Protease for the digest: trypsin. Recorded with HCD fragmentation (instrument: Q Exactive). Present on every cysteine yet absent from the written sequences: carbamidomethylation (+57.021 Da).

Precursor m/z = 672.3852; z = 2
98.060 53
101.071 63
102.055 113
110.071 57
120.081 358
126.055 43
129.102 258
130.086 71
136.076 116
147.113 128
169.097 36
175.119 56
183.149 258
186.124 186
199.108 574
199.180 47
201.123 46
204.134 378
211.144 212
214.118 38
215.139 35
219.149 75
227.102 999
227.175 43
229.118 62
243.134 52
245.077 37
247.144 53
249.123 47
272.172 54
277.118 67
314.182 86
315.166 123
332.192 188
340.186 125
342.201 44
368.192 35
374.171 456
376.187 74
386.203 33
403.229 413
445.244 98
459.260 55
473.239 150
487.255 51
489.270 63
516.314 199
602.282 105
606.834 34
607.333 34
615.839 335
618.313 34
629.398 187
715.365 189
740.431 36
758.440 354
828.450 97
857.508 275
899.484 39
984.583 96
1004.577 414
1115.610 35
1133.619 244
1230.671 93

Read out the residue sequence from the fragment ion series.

The neutral mass is 1342.756 Da for the 2+ precursor at m/z 672.3852.

y ladder (C-terminus first), start = water + proton (19.018):
y1 147.113: +128.095 = K
y2 204.134: +57.021 = G
y3 332.192: +128.058 = Q
y4 403.229: +71.037 = A
y5 516.314: +113.085 = L/I
y6 629.398: +113.084 = L/I
y7 758.440: +129.042 = perhaps E
y8 857.508: +99.068 = V
y9 1004.577: +147.069 = F
y10 1133.619: +129.042 = E
y11 1230.671: +97.052 = P
Last y ion to whole peptide (MH+): 113.09 = L/I

Take a proton (1.007) as the start and read the b series from the N-terminus:
b2 211.144: +210.137 = a gap that could be L/I + P
b3 340.186: +129.042 = E
b4 487.255: +147.069 = F
b6 715.365: +228.110 = a gap that could be D + L/I, or E + V, or M + P
b7 828.450: +113.085 = L/I

Reading, N- to C-terminus: LPEFV[129.042 Da]LLAQGK (unresolved stretches are given as masses). Any L could be I.

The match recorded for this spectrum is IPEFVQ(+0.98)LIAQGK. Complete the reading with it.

129.042 = Q(+0.98) (calculated 129.043)
Total: 1342.750 Da calculated, 1342.756 Da from the precursor.

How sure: confident
What each peak is: 227.10 internal PE; 199.11 internal PE-CO; 374.17 internal PEF; 1004.58 y9+; 403.23 y4+; 204.13 y2+; 120.08 imm F; 758.44 y7+; 615.84 y11++; 857.51 y8+; 129.10 y1-H2O+; 183.15 a2+; 1133.62 y10+; 211.14 b2+; 516.31 y5+; 715.37 b6+; 332.19 y3+; 629.40 y6+; 186.12 y2-H2O+; 473.24 internal PEFV; 147.11 y1+; 340.19 b3+; 315.17 y3-NH3+; 102.06 imm E; 602.28 internal PEFVQ(+0.98); 828.45 b7+; 1230.67 y11+; 314.18 y3-H2O+; 219.15 internal FV-CO; 376.19 internal EFV; 130.09 y1-NH3+; 277.12 internal EF; 489.27 internal FVQ(+0.98)L; 101.07 imm Q; 229.12 internal VQ(+0.98); 459.26 a4+; 247.14 internal FV; 243.13 internal Q(+0.98)L; 487.26 b4+; 249.12 internal EF-CO; 199.18 internal LI-CO; 201.12 internal VQ(+0.98)-CO; 342.20 internal VQ(+0.98)L; 227.18 internal LI; 1115.61 y10-H2O+; 215.14 internal Q(+0.98)L-CO; 606.83 y11-H2O++; 607.33 y11-H2O++ iso1; 386.20 y4-NH3+